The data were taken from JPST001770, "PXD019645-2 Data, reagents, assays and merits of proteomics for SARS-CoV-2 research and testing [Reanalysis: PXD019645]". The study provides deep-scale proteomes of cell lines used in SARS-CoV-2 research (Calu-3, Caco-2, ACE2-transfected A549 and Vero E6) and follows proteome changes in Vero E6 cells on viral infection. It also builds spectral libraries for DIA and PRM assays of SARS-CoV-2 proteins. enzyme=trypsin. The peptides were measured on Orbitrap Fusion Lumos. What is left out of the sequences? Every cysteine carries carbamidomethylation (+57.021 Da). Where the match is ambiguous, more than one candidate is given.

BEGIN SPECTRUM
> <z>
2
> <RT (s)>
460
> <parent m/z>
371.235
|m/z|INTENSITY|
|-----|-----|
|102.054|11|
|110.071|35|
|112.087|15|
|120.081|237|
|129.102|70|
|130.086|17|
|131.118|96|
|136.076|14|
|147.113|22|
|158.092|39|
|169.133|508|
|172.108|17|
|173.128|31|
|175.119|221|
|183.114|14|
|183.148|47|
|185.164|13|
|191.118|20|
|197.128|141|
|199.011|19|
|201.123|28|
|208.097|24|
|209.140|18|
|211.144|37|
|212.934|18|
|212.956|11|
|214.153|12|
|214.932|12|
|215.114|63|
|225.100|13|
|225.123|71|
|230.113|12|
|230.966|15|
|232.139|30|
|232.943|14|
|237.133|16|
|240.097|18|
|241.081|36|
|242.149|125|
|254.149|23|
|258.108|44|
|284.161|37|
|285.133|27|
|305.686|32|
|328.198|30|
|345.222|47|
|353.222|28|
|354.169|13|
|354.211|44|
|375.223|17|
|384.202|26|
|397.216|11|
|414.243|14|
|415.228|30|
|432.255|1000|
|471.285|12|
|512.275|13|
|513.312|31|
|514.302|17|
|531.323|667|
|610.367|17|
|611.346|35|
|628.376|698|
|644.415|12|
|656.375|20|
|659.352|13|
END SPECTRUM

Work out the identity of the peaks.
* 175.119 = y1
* 232.139 = y2
* 345.222 = y3
* 432.255 = y4
* 531.323 = y5
* 628.376 = y6
* 211.144 = b2
* 158.092 = y1-17
* 215.114 = y2-17
* 328.198 = y3-17
* 414.243 = y4-18
* 415.228 = y4-17
* 513.312 = y5-18
* 514.302 = y5-17
* 610.367 = y6-18
* 611.346 = y6-17
* 305.686 = y6-18^2
* 183.148 = a2
* 169.133 = PV-28 internal
* 173.128 = SL-28 internal
* 183.114 = SL-18 internal
* 197.128 = PV internal
* 201.123 = SL internal
* 284.161 = PVS internal
* 112.087 = imm. R-17

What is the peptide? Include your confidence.
IPVSLGR [0.99]

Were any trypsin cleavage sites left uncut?
No, none.

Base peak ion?
It is y4 at m/z 432.255: the last 4 residues (SLGR), charge 1+.